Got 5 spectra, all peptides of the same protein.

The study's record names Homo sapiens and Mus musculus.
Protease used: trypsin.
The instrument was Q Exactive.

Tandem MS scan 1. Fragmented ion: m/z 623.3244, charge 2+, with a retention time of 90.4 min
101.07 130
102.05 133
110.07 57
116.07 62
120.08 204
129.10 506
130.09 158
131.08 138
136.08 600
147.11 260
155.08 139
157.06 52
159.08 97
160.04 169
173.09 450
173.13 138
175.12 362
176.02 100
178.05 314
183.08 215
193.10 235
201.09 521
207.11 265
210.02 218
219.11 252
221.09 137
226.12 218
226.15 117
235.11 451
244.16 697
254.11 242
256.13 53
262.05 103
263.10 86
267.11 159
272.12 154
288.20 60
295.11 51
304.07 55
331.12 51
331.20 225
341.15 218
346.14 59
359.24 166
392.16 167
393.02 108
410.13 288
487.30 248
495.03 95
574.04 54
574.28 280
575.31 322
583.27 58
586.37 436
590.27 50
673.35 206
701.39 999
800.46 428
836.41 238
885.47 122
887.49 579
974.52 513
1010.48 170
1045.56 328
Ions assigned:
m/z 101.07: immonium Q
m/z 102.05: a1
m/z 131.08: int. AS-CO
m/z 159.08: int. AS
m/z 173.09: a2
m/z 175.12: y1
m/z 183.08: b2-H2O
m/z 201.09: b2
m/z 254.11: b3-H2O
m/z 272.12: b3
m/z 288.20: y2
m/z 341.15: b4-H2O
m/z 359.24: y3
m/z 487.30: y4
m/z 586.37: y5
m/z 701.39: y6
m/z 800.46: y7
m/z 887.49: y8
m/z 974.52: y9
m/z 1045.56: y10
Hits:
- EAASSVDVQALR (high)

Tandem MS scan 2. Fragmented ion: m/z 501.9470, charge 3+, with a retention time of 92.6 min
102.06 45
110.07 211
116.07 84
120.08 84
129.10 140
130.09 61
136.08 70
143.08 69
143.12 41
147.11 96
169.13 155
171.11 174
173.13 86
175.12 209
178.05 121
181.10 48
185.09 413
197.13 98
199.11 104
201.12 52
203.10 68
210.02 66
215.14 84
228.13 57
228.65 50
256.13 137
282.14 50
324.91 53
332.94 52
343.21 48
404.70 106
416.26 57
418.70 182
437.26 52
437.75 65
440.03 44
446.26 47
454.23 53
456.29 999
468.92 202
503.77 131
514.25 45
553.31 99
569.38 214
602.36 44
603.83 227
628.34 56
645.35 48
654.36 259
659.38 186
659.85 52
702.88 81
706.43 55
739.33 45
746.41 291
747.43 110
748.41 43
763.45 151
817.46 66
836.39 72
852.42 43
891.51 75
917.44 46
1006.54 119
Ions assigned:
m/z 110.07: immonium H
m/z 169.13: a2
m/z 171.11: int. PT-CO
m/z 173.13: int. TV-CO
m/z 175.12: y1
m/z 181.10: int. PT-H2O
m/z 185.09: int. TT-H2O
m/z 197.13: b2
m/z 199.11: int. PT
m/z 201.12: int. TV
m/z 203.10: int. TT
m/z 228.65: y4^2+
m/z 446.26: y8^2+
m/z 456.29: y4
m/z 468.92: y13^3+
m/z 503.77: y9^2+
m/z 514.25: int. PTTVD
m/z 553.31: y10^2+
m/z 569.38: y5
m/z 603.83: y11^2+
m/z 645.35: y12-H2O^2+
m/z 654.36: y12^2+
m/z 702.88: y13^2+
m/z 706.43: y6
m/z 763.45: y7
m/z 891.51: y8
m/z 917.44: b9-H2O
m/z 1006.54: y9
Hits:
- VPTTVDQGHIPLAR (high)

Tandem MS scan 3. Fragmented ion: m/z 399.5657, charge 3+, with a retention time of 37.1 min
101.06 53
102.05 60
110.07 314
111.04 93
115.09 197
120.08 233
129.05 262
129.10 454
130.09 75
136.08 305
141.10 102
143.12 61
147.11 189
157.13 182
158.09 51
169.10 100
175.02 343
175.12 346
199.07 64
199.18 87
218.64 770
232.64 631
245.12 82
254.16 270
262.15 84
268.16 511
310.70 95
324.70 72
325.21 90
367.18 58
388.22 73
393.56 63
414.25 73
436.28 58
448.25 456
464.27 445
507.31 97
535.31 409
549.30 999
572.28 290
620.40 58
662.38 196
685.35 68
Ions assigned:
m/z 110.07: immonium H
m/z 158.09: y1-NH3
m/z 175.12: y1
m/z 232.64: b4^2+
m/z 245.12: y2-NH3
m/z 262.15: y2
m/z 268.16: b5^2+
m/z 324.70: b6^2+
m/z 393.56: precursor-H2O^3+
m/z 436.28: a4
m/z 448.25: y4
m/z 464.27: b4
m/z 507.31: a5
m/z 535.31: b5
m/z 549.30: y5
m/z 662.38: y6
Hits:
- GRLHALTSVSR (high)

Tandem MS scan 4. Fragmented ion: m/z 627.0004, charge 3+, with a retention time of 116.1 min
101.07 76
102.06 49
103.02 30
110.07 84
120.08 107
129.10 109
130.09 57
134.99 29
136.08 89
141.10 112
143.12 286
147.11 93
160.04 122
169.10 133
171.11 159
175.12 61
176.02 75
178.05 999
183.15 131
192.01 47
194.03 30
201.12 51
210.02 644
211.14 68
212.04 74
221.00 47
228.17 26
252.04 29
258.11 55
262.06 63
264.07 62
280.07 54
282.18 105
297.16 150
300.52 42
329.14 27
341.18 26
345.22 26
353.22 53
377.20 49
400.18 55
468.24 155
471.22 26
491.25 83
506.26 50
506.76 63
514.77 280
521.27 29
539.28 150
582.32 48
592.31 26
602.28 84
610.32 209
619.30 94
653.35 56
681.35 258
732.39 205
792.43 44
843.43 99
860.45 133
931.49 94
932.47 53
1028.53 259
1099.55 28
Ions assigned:
m/z 101.07: immonium Q
m/z 102.06: immonium E
m/z 129.10: y1-H2O
m/z 130.09: y1-NH3
m/z 143.12: a2
m/z 147.11: y1
m/z 171.11: b2
m/z 258.11: int. AGE
m/z 282.18: int. PLA
m/z 297.16: int. PAQ
m/z 329.14: int. AGEA
m/z 377.20: y3
m/z 468.24: int. PLAGE
m/z 491.25: y4
m/z 506.26: y9-NH3^2+
m/z 506.76: y9-NH3^2+ 13C
m/z 514.77: y9^2+
m/z 539.28: int. PLAGEA
m/z 602.28: y5-NH3
m/z 619.30: y5
m/z 732.39: y6
m/z 843.43: y7-NH3
m/z 860.45: y7
m/z 931.49: y8
m/z 1028.53: y9
Hits:
- AVPLAGEAAAPAQLQNTEK (high)

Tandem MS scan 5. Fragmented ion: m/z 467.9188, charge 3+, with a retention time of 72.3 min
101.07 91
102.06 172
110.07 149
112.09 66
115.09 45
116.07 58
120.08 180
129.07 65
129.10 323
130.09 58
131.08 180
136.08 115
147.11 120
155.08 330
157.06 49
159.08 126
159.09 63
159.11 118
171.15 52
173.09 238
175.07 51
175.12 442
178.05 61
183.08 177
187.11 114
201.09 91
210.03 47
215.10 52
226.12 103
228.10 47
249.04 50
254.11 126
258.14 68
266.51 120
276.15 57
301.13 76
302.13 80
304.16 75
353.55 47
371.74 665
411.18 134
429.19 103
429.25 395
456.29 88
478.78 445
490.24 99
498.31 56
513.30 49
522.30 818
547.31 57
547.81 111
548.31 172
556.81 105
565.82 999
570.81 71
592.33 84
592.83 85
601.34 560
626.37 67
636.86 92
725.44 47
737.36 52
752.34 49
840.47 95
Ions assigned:
m/z 101.07: immonium Q
m/z 102.06: a1
m/z 112.09: immonium R-NH3
m/z 131.08: int. AS-CO
m/z 157.06: int. SS-H2O
m/z 159.08: int. AS
m/z 159.11: int. SV-CO
m/z 173.09: a2
m/z 175.07: int. SS
m/z 175.12: y1
m/z 183.08: b2-H2O
m/z 187.11: int. SV
m/z 201.09: b2
m/z 215.10: int. VD
m/z 254.11: b3-H2O
m/z 302.13: int. SVD
m/z 371.74: y6^2+
m/z 429.25: y7^2+
m/z 478.78: y8^2+
m/z 498.31: y4-NH3
m/z 513.30: y9-H2O^2+
m/z 522.30: y9^2+
m/z 556.81: y10-H2O^2+
m/z 565.82: y10^2+
m/z 592.33: y11-H2O^2+
m/z 592.83: y11-H2O^2+ 13C
m/z 601.34: y11^2+
m/z 626.37: y5-NH3
m/z 636.86: y12^2+
m/z 725.44: y6-NH3
m/z 840.47: y7-NH3
Hits:
- EAASSVDVQALRR (high)

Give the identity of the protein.
Xin actin-binding repeat-containing protein 1 (XIRP1, Q702N8, Homo sapiens).